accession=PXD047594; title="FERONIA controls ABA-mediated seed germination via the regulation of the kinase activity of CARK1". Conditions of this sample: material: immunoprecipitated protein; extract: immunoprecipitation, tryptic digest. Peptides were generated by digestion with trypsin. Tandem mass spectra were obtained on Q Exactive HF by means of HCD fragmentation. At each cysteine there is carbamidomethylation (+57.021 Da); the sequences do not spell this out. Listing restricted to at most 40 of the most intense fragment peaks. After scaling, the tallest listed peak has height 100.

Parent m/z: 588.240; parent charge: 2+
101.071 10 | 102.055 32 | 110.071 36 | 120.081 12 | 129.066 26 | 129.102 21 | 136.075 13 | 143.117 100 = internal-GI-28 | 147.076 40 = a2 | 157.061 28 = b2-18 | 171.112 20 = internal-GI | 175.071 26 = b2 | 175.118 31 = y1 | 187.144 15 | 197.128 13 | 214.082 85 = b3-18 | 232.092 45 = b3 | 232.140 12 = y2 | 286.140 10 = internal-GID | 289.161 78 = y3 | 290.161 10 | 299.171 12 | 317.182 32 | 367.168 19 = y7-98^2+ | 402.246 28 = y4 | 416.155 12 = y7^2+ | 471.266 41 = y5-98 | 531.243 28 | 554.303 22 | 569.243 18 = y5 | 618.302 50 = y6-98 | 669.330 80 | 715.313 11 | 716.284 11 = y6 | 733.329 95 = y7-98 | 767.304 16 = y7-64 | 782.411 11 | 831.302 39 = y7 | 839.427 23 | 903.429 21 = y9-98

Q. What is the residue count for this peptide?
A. The peptide has 11 residues.

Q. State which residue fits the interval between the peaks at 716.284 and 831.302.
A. A gap of 115.018 fits aspartate (D), residue mass 115.027.

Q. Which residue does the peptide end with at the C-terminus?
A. R, that is, arginine.

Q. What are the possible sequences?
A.
1. SSGIDM(ox)S(ph)IGGR: 99%

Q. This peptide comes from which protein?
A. Receptor-like protein kinase FERONIA (FER, Q9SCZ4), residues 860 to 870 (other genes whose proteins hold it: 4).

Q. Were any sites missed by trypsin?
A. There are none.

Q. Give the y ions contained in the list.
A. y1, y2, y3, y4, y5, y6 and y7.